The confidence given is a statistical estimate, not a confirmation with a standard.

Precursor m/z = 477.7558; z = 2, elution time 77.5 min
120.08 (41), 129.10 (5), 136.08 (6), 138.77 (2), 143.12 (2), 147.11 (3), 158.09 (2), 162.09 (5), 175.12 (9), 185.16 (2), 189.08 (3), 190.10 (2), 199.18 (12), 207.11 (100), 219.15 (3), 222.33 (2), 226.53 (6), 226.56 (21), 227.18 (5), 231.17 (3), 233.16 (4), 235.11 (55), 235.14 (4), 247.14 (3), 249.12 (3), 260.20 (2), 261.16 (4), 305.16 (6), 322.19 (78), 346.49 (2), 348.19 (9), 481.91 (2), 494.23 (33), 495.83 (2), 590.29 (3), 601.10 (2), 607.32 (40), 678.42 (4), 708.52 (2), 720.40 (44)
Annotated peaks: 120.08 [imm F], 158.09 [y1-NH3+], 175.12 [y1+], 199.18 [int(LI-CO)], 207.11 [a2+], 227.18 [int(LI)], 233.16 [int(FL-CO)], 235.11 [b2+], 261.16 [int(FL)], 305.16 [y2-NH3+], 322.19 [y2+], 348.19 [b3+], 494.23 [y4+], 590.29 [y5-NH3+], 607.32 [y5+], 720.40 [y6+]
Best match: SFLIGDFR, probability 99%
Mods: none; Formula: C45H67N11O12; Theoretical neutral mass: 953.4971 Da; Precursor error: -0.0 ppm; Explained intensity: 83%; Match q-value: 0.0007; Protein: Fucose 4-O-acetylase (CBS1_06825, A0ABX5QSX0); Protein's organism: Fervidobacterium changbaicum; Precursor neutral mass: 953.497 Da; Order not fixed by the main ion series: S1-F2, G5-D6

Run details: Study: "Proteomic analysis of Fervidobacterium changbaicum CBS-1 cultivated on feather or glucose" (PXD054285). The sample was sourced from Fervidobacterium changbaicum. Bead-beating protein extraction, short SDS-PAGE migration, single band excision, cysteine alkylation, trypsin digestion; Exploris 480 data-dependent acquisition, label-free spectral counting. Sample details: strain: CBS-1; genome: CP026721. The digesting enzyme was trypsin. MS instrument: Orbitrap Exploris 480.